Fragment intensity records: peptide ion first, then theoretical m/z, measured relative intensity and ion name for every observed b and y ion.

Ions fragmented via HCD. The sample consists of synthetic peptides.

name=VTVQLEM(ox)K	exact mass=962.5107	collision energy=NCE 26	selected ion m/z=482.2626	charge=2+
147.11=0.045 (y1)
201.12=0.540 (b2)
294.15=0.104 (y2)
300.19=0.008 (b3)
332.67=0.029 (y5²⁺)
382.20=0.330 (y6²⁺)
423.19=0.104 (y3)
428.25=0.040 (b4)
432.73=0.098 (y7²⁺)
536.27=0.333 (y4)
541.33=0.016 (b5)
664.33=0.504 (y5)
670.38=0.005 (b6)
763.40=1.000 (y6)
817.41=0.007 (b7)
864.45=0.491 (y7)

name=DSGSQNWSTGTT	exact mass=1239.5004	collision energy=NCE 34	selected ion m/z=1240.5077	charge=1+
203.07=0.124 (b2)
221.11=0.081 (y2)
260.09=0.110 (b3)
347.12=0.317 (b4)
379.18=0.113 (y4)
466.21=0.143 (y5)
475.18=0.410 (b5)
589.22=0.712 (b6)
652.29=0.297 (y6)
766.34=0.042 (y7)
775.30=1.000 (b7)
862.33=0.146 (b8)

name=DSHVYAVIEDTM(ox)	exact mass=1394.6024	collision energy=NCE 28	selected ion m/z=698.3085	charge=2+
166.05=1.000 (y1)
267.10=0.680 (y2)
340.13=0.233 (b3)
382.13=0.249 (y3)
386.68=0.010 (b7²⁺)
439.19=0.419 (b4)
443.23=0.024 (b8²⁺)
507.75=0.025 (b9²⁺)
511.17=0.152 (y4)
565.26=0.009 (b10²⁺)
602.26=0.247 (b5)
615.79=0.057 (b11²⁺)
624.25=0.185 (y5)
673.29=0.584 (b6)
723.32=0.020 (y6)
772.36=0.905 (b7)
794.36=0.014 (y7)
885.45=0.396 (b8)
957.42=0.007 (y8)
1014.49=0.214 (b9)
1129.52=0.208 (b10)
1230.56=0.100 (b11)

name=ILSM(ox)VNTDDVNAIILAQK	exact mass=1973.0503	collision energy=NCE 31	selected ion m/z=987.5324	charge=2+
147.11=0.153 (y1)
227.18=0.384 (b2)
275.17=0.325 (y2)
314.21=0.249 (b3)
346.21=0.799 (y3)
459.29=1.000 (y4)
461.24=0.250 (b4)
560.31=0.164 (b5)
572.38=0.814 (y5)
674.35=0.069 (b6)
685.46=0.246 (y6)
756.50=0.182 (y7)
775.40=0.045 (b7)
870.54=0.368 (y8)
969.61=0.181 (y9)
1084.64=0.214 (y10)
1104.52=0.064 (b10)
1199.66=0.371 (y11)
1218.57=0.035 (b11)
1289.60=0.098 (b12)
1300.71=0.356 (y12)
1402.69=0.032 (b13)
1414.75=0.648 (y13)
1513.82=0.262 (y14)
1660.86=0.021 (y15)
1747.89=0.045 (y16)

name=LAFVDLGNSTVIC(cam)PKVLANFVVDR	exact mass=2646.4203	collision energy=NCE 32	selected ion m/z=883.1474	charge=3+
175.12=0.254 (y1)
185.13=0.594 (b2)
290.15=0.047 (y2)
318.18=0.054 (y5²⁺)
332.20=0.784 (b3)
389.21=0.047 (y3)
431.27=0.038 (b4)
488.28=0.049 (y4)
546.29=0.172 (b5)
629.37=0.141 (y11²⁺)
635.35=0.059 (y5)
709.38=0.289 (y12²⁺)
749.39=0.073 (y6)
765.93=0.148 (y13²⁺)
815.46=0.158 (y14²⁺)
820.43=0.200 (y7)
865.98=0.192 (y15²⁺)
909.50=0.264 (y16²⁺)
933.52=0.312 (y8)
966.52=0.289 (y17²⁺)
995.03=1.000 (y18²⁺)
1032.58=0.219 (y9)
1051.57=0.453 (y19²⁺)
1109.09=0.856 (y20²⁺)
1158.62=0.349 (y21²⁺)
1232.16=0.095 (y22²⁺)
1257.73=0.745 (y11)
1417.76=0.512 (y12)
1530.85=0.306 (y13)
1629.91=0.076 (y14)

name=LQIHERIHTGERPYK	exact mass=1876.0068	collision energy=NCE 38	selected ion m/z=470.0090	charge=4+
147.11=1.000 (y1)
242.15=0.343 (b2)
310.18=0.232 (y2)
311.17=0.084 (b5²⁺)
389.22=0.130 (b6²⁺)
407.23=0.620 (y3)
494.25=0.141 (y8²⁺)
508.27=0.712 (y12³⁺)
545.96=0.098 (y13³⁺)
577.64=0.174 (b14³⁺)
628.85=0.161 (y10²⁺)
693.37=0.589 (y11²⁺)
749.39=0.273 (y6)
761.90=0.614 (y12²⁺)
850.44=0.375 (y7)

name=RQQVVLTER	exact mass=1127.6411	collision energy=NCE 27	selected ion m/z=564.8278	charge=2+
175.12=1.000 (y1)
285.17=0.050 (b2)
304.16=0.044 (y2)
306.18=0.053 (b5²⁺)
362.73=0.020 (b6²⁺)
405.21=0.026 (y3)
477.77=0.046 (b8²⁺)
486.78=0.020 (y8²⁺)
512.29=0.077 (b4)
518.29=0.050 (y4)
611.36=0.194 (b5)
617.36=0.036 (y5)
716.43=0.033 (y6)
724.45=0.214 (b6)
825.49=0.112 (b7)
844.49=0.062 (y7)
954.54=0.514 (b8)
972.55=0.305 (y8)

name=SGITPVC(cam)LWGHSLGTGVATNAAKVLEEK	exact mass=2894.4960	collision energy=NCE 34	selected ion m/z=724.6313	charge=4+
145.06=0.131 (b2)
147.11=0.350 (y1)
258.14=1.000 (b3)
276.16=0.395 (y2)
359.19=0.921 (b4)
405.20=0.141 (y3)
408.74=0.029 (y7²⁺)
444.26=0.077 (y8²⁺)
456.25=0.033 (b5)
501.28=0.115 (y9²⁺)
518.28=0.287 (y4)
551.81=0.200 (y10²⁺)
587.33=0.197 (y11²⁺)
604.80=0.086 (b11²⁺)
609.00=0.056 (y18³⁺)
617.35=0.245 (y5)
636.86=0.072 (y12²⁺)
665.37=0.097 (y13²⁺)
690.03=0.050 (y20³⁺)
715.90=0.078 (y14²⁺)
733.37=0.087 (b14²⁺)
744.41=0.137 (y15²⁺)
745.45=0.213 (y6)
760.39=0.074 (b23³⁺)
781.07=0.171 (y22³⁺)
793.41=0.040 (b24³⁺)
800.95=0.053 (y16²⁺)
814.09=0.085 (y23³⁺)
816.48=0.276 (y7)
844.46=0.145 (y17²⁺)
846.44=0.304 (y24³⁺)
880.13=0.079 (y25³⁺)
887.52=0.226 (y8)
897.45=0.044 (b18²⁺)
912.99=0.161 (y18²⁺)
941.51=0.146 (y19²⁺)
1001.56=0.217 (y9)
1034.54=0.159 (y20²⁺)
1102.61=0.296 (y10)
1171.10=0.090 (y22²⁺)
1173.65=0.298 (y11)
1272.72=0.055 (y12)
1329.74=0.086 (y13)
1487.81=0.062 (y15)

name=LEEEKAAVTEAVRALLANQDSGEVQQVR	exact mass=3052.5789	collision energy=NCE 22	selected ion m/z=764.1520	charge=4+
175.12=0.396 (y1)
243.13=0.047 (b2)
265.66=0.085 (y4²⁺)
274.19=0.270 (y2)
315.19=0.200 (y5²⁺)
372.18=0.013 (b3)
379.71=0.044 (y6²⁺)
402.25=0.388 (y3)
408.22=0.090 (y7²⁺)
435.73=0.014 (b8²⁺)
451.74=0.276 (y8²⁺)
486.26=0.026 (b9²⁺)
501.22=0.019 (b4)
509.25=0.096 (y9²⁺)
530.30=0.908 (y4)
537.63=0.021 (b15³⁺)
550.78=0.041 (b10²⁺)
573.28=0.161 (y10²⁺)
575.32=0.065 (b16³⁺)
586.30=0.064 (b11²⁺)
599.00=0.055 (b17³⁺)
629.37=0.682 (y5)
630.30=0.071 (y11²⁺)
635.83=0.035 (b12²⁺)
637.02=0.116 (b18³⁺)
665.82=0.074 (y12²⁺)
679.70=0.321 (b19³⁺)
700.35=0.024 (b6)
713.88=0.126 (b13²⁺)
718.05=0.132 (b20³⁺)
722.36=0.070 (y13²⁺)
747.06=0.404 (b21³⁺)
749.40=0.175 (b14²⁺)
758.42=0.275 (y6)
766.06=0.025 (b22³⁺)
805.94=0.842 (b15²⁺)
809.08=0.124 (b23³⁺)
815.44=0.601 (y7)
842.10=0.067 (b24³⁺)
862.48=1.000 (b16²⁺)
884.79=0.022 (b25³⁺)
898.00=0.799 (b17²⁺)
902.47=0.495 (y8)
927.47=0.073 (b26³⁺)
937.82=0.022 (y26³⁺)
955.02=0.289 (b18²⁺)
960.50=0.080 (b27³⁺)
1017.50=0.317 (y9)
1019.05=0.132 (b19²⁺)
1076.57=0.153 (b20²⁺)
1120.08=0.043 (b21²⁺)
1145.55=0.018 (y10)
1148.59=0.038 (b22²⁺)
1213.11=0.151 (b23²⁺)
1262.65=0.032 (b24²⁺)

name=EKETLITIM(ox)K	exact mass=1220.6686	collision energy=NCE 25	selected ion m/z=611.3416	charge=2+
147.11=0.134 (y1)
258.14=0.166 (b2)
294.15=0.357 (y2)
387.19=0.372 (b3)
407.23=0.167 (y3)
408.23=0.012 (b7²⁺)
482.77=0.012 (y8²⁺)
488.24=0.069 (b4)
508.28=0.876 (y4)
538.29=0.020 (b9²⁺)
546.82=0.346 (y9²⁺)
601.32=0.129 (b5)
621.36=0.647 (y5)
714.40=0.142 (b6)
734.45=0.302 (y6)
815.45=0.051 (b7)
835.50=0.640 (y7)
928.53=0.062 (b8)
964.54=1.000 (y8)
1075.57=0.070 (b9)

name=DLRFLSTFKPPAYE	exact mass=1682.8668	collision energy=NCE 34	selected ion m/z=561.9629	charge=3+
148.06=1.000 (y1)
229.12=0.026 (b2)
266.65=0.003 (b4²⁺)
311.12=0.357 (y2)
323.19=0.008 (b5²⁺)
366.71=0.008 (b6²⁺)
382.16=0.005 (y3)
385.22=0.074 (b3)
479.21=0.029 (y4)
490.76=0.013 (b8²⁺)
532.29=0.083 (b4)
576.27=0.303 (y5)
603.34=0.097 (b10²⁺)
645.37=0.142 (b5)
651.86=0.018 (b11²⁺)
687.38=0.455 (b12²⁺)
704.36=0.085 (y6)
728.39=0.013 (y12²⁺)
732.40=0.067 (b6)
768.91=0.268 (b13²⁺)
833.45=0.058 (b7)
851.43=0.045 (y7)
980.52=0.119 (b8)
1039.51=0.012 (y9)
1108.61=0.080 (b9)

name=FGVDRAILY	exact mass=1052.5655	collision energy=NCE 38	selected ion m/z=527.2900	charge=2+
182.08=0.810 (y1)
205.10=0.223 (b2)
288.15=0.026 (b5²⁺)
295.17=0.300 (y2)
304.17=0.016 (b3)
323.67=0.059 (b6²⁺)
380.21=0.009 (b7²⁺)
419.19=0.021 (b4)
575.29=0.309 (b5)
635.39=0.135 (y5)
646.33=0.646 (b6)
750.41=0.267 (y6)
759.41=1.000 (b7)
849.48=0.252 (y7)
872.50=0.284 (b8)
906.50=0.628 (y8)

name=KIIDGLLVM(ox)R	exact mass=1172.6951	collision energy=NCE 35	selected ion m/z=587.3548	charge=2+
175.12=0.212 (y1)
242.19=0.311 (b2)
322.15=0.057 (y2)
355.27=0.196 (b3)
421.22=0.090 (y3)
470.30=0.326 (b4)
527.32=0.017 (b5)
534.31=0.142 (y4)
640.40=1.000 (b6)
647.39=0.041 (y5)
704.41=0.546 (y6)
753.49=0.047 (b7)
819.44=0.563 (y7)
852.56=0.026 (b8)
932.52=0.894 (y8)
1045.61=0.212 (y9)

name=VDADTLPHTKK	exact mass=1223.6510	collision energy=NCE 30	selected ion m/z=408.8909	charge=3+
147.11=0.087 (y1)
215.10=0.220 (b2)
257.16=0.008 (y4²⁺)
275.21=0.055 (y2)
286.14=0.007 (b3)
305.69=0.094 (y5²⁺)
362.23=0.022 (y6²⁺)
376.26=0.147 (y3)
412.75=0.074 (y7²⁺)
470.27=0.103 (y8²⁺)
502.21=0.008 (b5)
505.79=0.122 (y9²⁺)
513.31=0.097 (y4)
563.30=0.165 (y10²⁺)
610.37=1.000 (y5)
723.45=0.107 (y6)
824.50=0.160 (y7)
939.53=0.154 (y8)